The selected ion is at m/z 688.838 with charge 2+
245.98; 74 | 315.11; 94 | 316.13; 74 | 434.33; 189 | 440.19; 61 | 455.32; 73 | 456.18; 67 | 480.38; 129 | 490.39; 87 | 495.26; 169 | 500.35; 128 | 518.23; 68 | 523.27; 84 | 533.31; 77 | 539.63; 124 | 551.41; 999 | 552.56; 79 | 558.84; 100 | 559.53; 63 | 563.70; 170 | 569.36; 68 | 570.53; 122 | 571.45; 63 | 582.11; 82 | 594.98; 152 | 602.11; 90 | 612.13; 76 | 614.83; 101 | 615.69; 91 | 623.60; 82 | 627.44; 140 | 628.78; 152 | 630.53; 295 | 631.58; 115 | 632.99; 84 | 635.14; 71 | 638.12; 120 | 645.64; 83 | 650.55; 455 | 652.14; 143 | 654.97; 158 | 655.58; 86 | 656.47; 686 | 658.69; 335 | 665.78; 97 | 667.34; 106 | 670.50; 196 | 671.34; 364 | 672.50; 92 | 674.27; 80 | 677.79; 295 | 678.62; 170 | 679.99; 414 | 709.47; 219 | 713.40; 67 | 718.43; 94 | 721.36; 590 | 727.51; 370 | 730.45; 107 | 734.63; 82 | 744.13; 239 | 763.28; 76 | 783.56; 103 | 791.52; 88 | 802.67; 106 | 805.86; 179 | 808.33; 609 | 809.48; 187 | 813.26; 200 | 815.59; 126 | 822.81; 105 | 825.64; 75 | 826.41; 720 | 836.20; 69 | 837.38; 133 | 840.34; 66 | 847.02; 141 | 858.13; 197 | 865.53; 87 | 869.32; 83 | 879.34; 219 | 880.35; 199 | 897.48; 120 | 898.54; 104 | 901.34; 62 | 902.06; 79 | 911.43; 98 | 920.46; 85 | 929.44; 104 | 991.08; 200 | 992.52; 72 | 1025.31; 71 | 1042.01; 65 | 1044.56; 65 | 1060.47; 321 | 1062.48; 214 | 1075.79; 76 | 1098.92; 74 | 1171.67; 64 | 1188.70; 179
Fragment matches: y5 = 480.38 | y6 +A = 551.41 | y7 +V = 650.55 | y8 +A = 721.36 | y11 +PDE = 1062.48 | b3 +SIN = 315.11 | b6 +PDE = 656.47 | b7 +A = 727.51 | b8 +V = 826.41 | b9 +A = 897.48 | b10 +Y = 1060.47 | b12 +GA = 1188.70 | y6-18 = 533.31 | y11-18 = 1044.56 | b7-18 = 709.47 | b12-17 = 1171.67 | prec-18^2+ = 679.99 | y6 M+1 = 552.56
Peptide candidates: {"SINPDEAVAYGAAV": "confident, 99%"}
Formula: C60H93N15O22
Calculated mass: 1375.6620 Da
Share of listed intensity explained: 36%
Observed mass: 1375.661 Da
Cleavage: one end was not made by the enzyme

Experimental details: organism=Homo sapiens. Proteins were subjected to digestion with trypsin. Instrument: LTQ Orbitrap Velos; fragmentation: CID. Fragment masses are of low resolution, good to about 0.5 m/z.